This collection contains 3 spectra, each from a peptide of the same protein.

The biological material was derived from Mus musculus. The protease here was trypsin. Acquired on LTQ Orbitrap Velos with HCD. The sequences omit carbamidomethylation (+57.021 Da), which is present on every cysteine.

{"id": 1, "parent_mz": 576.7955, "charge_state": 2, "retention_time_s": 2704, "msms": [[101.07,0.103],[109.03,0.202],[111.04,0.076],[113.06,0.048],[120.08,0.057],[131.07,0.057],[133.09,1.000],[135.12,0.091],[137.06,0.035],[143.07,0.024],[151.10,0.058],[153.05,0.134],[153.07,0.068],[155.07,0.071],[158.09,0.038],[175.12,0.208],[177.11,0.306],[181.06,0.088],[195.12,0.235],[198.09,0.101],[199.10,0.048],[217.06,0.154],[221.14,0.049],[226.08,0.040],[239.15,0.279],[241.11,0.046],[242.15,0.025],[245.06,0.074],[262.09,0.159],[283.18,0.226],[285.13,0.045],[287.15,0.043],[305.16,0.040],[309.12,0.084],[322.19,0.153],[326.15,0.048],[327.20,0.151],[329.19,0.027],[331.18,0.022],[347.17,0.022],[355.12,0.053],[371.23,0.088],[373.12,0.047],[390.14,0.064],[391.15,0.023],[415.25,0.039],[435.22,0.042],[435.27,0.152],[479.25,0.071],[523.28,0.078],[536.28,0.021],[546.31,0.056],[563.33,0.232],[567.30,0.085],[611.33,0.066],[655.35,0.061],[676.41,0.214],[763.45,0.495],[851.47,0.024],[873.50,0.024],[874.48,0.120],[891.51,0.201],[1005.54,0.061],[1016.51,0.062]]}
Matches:
* M[Oxidation]NQSLQLFR (0.99)
Fragment matches: immonium Q (101.07), immonium F (120.08), y1-17 (158.09), y1 (175.12), b2-64 (198.09), b2-17 (245.06), b2 (262.09), y2-17 (305.16), y2 (322.19), b3-64 (326.15), b3-17 (373.12), b3 (390.14), y3 (435.27), y4-17 (546.31), y4 (563.33), y5 (676.41), y6 (763.45), y7-18 (873.50), y7-17 (874.48), y7 (891.51), y8 (1005.54)

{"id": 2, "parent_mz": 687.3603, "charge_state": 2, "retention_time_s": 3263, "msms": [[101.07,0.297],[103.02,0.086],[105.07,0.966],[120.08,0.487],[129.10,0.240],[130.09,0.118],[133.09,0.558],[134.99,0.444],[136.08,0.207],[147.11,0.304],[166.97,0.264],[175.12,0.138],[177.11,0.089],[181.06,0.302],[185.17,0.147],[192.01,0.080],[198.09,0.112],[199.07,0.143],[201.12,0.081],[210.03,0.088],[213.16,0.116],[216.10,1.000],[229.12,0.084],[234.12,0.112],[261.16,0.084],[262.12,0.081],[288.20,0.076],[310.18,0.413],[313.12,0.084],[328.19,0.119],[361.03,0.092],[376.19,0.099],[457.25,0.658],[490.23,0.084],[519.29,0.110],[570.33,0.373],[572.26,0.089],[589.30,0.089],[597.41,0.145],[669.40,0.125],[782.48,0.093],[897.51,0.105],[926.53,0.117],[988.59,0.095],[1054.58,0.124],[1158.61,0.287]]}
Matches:
* SQNFDLVIFYK (0.99)
Fragment matches: immonium Q (101.07), immonium F (120.08), y1-18 (129.10), y1-17 (130.09), immonium Y (136.08), y1 (147.11), internal-LV-28 (185.17), b2-18 (198.09), b2-17 (199.07), internal-DL-28 (201.12), internal-LV (213.16), b2 (216.10), internal-DL (229.12), internal-NF-28 (234.12), internal-IF (261.16), internal-NF (262.12), y2 (310.18), b3-17 (313.12), internal-DLV (328.19), internal-FDL (376.19), y3 (457.25), internal-NFDL (490.23), y4 (570.33), y5 (669.40), y6 (782.48), y7 (897.51), y9 (1158.61)

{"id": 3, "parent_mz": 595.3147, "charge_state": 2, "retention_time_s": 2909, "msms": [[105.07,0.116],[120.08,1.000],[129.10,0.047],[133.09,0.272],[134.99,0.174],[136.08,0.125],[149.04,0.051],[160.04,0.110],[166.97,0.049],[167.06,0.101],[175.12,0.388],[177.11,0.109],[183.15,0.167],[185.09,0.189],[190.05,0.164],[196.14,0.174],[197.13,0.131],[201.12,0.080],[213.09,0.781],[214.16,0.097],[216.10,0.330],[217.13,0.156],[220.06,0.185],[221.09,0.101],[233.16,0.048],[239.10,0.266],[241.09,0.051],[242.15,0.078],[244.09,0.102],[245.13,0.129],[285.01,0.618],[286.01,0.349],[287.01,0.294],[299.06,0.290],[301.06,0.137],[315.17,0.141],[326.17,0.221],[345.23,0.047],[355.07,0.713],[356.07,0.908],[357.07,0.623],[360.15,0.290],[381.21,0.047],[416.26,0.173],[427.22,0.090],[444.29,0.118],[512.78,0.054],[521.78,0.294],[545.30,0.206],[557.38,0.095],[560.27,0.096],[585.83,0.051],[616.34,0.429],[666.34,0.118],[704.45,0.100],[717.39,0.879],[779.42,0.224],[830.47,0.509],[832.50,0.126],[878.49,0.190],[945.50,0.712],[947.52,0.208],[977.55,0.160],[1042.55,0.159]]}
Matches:
* FPDLTAELQR (0.99)
Fragment matches: immonium F (120.08), y1 (175.12), a2 (217.13), b2 (245.13), internal-PDL (326.17), b3 (360.15), y3 (416.26), internal-PDLT (427.22), y9-18^2 (512.78), y9^2 (521.78), y4 (545.30), y5 (616.34), y6 (717.39), y7 (830.47), y8 (945.50), y9 (1042.55)

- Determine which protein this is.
  DNA mismatch repair protein Msh6 (Msh6, P54276).

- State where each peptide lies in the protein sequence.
  SQNFDLVIFYK (417-427), FPDLTAELQR (899-908), MNQSLQLFR (1324-1332).

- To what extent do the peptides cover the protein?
  Of the 1358 residues in the protein, the peptides cover 30, or 2%.